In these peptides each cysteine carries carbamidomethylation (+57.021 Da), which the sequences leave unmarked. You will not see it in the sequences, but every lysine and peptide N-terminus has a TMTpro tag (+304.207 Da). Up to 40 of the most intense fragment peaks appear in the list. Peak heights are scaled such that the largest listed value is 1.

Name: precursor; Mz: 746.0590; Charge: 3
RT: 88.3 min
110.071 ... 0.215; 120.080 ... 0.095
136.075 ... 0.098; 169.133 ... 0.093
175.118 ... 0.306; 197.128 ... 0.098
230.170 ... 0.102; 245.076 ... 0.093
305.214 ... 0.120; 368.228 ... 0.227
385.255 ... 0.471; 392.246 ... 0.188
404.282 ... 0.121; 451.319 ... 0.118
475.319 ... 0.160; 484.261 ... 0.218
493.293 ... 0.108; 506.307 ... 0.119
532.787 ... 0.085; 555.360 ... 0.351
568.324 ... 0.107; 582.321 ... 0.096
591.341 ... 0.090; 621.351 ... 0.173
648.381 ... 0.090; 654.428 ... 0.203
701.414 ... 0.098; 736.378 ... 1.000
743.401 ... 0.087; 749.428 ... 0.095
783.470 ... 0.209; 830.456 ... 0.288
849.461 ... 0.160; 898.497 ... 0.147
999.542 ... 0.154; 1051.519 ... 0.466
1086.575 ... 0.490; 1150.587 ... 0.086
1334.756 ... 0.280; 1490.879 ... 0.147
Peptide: STQDLSDVSTDEVGIPLR (confidence 0.99)
Mods: only the fixed ones
Calculated mass: 2235.1555 Da
Matched intensity: 63%
Cleavages seen: 14 of 17
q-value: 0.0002
Neutral mass: 2235.155 Da
Order taken from the database: S6-D7, G14-I15, P16-L17
Peak identities: y1 at 175.118, int(DE) at 245.076, intact tag at 305.214, y3-17 at 368.228, y3 at 385.255, b1 at 392.246, b2 at 493.293, y5 at 555.360, b3 at 621.351, y6 at 654.428, b4 at 736.378, y7 at 783.470, b5 at 849.461, y8 at 898.497, y9 at 999.542, b7 at 1051.519, y10 at 1086.575, b8 at 1150.587

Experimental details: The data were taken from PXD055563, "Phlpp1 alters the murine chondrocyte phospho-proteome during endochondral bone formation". Organism(s): Mus musculus. The sample: material: chondrocytes; extract: total protein (unenriched); fraction: 03. Enzyme used for proteolysis: trypsin. Spectra were acquired on Orbitrap Fusion Lumos.